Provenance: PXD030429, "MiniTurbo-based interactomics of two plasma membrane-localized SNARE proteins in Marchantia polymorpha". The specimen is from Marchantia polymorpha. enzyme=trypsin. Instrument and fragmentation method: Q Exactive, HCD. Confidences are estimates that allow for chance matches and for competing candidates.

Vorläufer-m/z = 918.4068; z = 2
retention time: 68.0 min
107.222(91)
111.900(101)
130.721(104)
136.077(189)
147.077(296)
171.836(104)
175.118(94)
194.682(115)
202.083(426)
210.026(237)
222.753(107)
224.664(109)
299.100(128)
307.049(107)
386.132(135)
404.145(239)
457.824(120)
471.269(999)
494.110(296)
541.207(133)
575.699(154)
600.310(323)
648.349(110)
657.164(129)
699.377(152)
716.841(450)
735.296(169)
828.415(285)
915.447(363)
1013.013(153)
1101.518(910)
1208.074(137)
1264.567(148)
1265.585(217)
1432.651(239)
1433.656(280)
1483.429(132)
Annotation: 136.077: Imm-Y | 175.118: y1 | 202.083: b2 | 299.100: b3-H2O | 386.132: b4-H2O | 404.145: b4 | 471.269: y4 | 600.310: y5 | 699.377: y6 | 716.841: y13++ | 735.296: b7 | 828.415: y7 | 915.447: y8 | 1101.518: y10 | 1264.567: y11 | 1432.651: y13 | 1433.656: y13 isotope
Shortlist:
1. NSDSPAYGESEVEPAQR	99%
PTMs: none; Formula: C75H114N22O32; Monoisotopic mass: 1834.7969 Da; Bonds covered: 10 of 16; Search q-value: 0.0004; Organism: Marchantia polymorpha; Residues whose order the peaks leave open: N1-S2, D3-S4, P5-A6, G8-E9, P14-Q16